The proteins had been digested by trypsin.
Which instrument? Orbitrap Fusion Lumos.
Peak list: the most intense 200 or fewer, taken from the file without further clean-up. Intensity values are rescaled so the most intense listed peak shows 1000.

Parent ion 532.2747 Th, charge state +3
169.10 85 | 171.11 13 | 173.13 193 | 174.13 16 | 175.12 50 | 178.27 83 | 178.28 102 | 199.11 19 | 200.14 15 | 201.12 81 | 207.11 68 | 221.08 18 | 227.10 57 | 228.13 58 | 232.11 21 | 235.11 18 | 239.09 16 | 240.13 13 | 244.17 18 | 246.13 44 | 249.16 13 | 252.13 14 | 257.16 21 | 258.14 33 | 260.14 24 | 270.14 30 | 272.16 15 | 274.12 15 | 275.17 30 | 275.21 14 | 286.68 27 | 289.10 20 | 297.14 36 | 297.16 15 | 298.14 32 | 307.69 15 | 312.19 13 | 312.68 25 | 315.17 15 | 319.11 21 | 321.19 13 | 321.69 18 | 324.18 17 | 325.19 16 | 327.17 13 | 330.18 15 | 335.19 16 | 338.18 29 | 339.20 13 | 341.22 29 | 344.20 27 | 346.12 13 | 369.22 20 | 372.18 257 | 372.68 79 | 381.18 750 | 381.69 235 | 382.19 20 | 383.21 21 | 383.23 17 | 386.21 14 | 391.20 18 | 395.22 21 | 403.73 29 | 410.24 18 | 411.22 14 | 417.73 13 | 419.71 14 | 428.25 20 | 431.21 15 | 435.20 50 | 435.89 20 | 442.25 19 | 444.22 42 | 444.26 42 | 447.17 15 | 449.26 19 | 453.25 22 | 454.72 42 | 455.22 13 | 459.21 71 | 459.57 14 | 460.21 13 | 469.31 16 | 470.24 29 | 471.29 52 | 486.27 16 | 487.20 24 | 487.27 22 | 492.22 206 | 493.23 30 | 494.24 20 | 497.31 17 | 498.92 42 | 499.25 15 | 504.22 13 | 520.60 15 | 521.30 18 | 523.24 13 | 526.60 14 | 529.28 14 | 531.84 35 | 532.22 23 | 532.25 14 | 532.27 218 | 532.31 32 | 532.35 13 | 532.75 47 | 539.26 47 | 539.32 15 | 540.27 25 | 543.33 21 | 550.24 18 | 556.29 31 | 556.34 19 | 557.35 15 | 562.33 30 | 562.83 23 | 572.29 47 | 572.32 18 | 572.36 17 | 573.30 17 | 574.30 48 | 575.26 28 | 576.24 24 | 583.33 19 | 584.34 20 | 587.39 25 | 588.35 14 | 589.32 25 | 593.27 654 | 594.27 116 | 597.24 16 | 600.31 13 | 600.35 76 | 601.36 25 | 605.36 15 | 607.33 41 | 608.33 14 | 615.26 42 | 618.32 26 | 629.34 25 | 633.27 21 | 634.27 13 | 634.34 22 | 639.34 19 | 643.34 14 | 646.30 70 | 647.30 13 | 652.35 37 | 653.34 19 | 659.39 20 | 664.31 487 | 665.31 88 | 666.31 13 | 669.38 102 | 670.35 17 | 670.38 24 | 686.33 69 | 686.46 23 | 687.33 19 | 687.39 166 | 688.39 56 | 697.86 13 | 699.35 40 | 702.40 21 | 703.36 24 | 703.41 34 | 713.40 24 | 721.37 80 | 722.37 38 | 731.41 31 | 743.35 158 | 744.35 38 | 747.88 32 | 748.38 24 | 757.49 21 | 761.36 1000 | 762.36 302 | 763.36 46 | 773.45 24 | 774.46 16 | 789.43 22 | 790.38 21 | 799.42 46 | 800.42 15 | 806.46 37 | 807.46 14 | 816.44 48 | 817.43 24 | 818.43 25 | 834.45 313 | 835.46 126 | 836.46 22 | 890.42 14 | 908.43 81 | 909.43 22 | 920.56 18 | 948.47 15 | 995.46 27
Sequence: MKLNISFPATGC[+57.0215]QK [high]
Chemical formula: C69H115N19O20S2
Precursor mass error: +1.0 ppm
Matched intensity: 70%
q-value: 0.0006
Order taken from the database: M1-K2, L3-N4, Q13-K14
Peaks accounted for: 761.36 is y7 | 381.18 is y7^2 | 593.27 is y5 | 664.31 is y6 | 834.45 is b7 | 762.36 is y7+i | 372.18 is y7-H2O^2 | 381.69 is y7^2+i | 532.27 is prec^3 | 492.22 is y4 | 173.13 is internal IS-CO | 687.39 is b6 | 743.35 is y7-H2O | 835.46 is b7+i | 594.27 is y5+i | 669.38 is b6-H2O | 665.31 is y6+i | 169.10 is internal PA | 201.12 is internal IS | 908.43 is y8 | 372.68 is y7-H2O^2+i | 600.35 is b5 | 646.30 is y6-H2O | 207.11 is internal SF-CO | 228.13 is internal LN | 688.39 is b6+i | 435.20 is y3 | 816.44 is b7-H2O | 763.36 is y7+2i | 454.72 is y8^2 | 615.26 is internal PATGC[+57.0215]Q | 744.35 is y7-H2O+i | 806.46 is a7 | 297.14 is y5^2 | 258.14 is y2-NH3 | 493.23 is y4+i | 275.17 is y2 | 270.14 is internal PAT | 470.24 is b4-NH3 | 341.22 is internal LNI | 575.26 is y5-H2O | 344.20 is b6^2 | 995.46 is y9 | 601.36 is b5+i | 260.14 is b2 | 670.38 is b6-H2O+i | 576.24 is y5-NH3 | 487.20 is internal PATGC[+57.0215] | 817.43 is b7-NH3 | 836.46 is b7+2i | 909.43 is y8+i | 487.27 is b4 | 257.16 is y2-H2O | 319.11 is internal TGC[+57.0215] | 289.10 is internal C[+57.0215]Q | 428.25 is internal LNIS | 659.39 is a6 | 382.19 is y7^2+2i | 583.33 is b5-NH3 | 235.11 is internal SF | 572.36 is a5 | 670.35 is b6-NH3 | 335.19 is b6-H2O^2 | 469.31 is internal KLNI | 174.13 is internal IS-CO+i | 447.17 is internal TGC[+57.0215]Q | 315.17 is internal NIS | 200.14 is internal LN-CO | 297.16 is internal NIS-H2O | 890.42 is y8-H2O | 807.46 is a7+i | 252.13 is internal PAT-H2O | 526.60 is prec-NH3^3 | 666.31 is y6+2i | 455.22 is y8^2+i | 327.17 is internal PATG | 417.73 is b7^2 | 647.30 is y6-H2O+i | 346.12 is internal GC[+57.0215]Q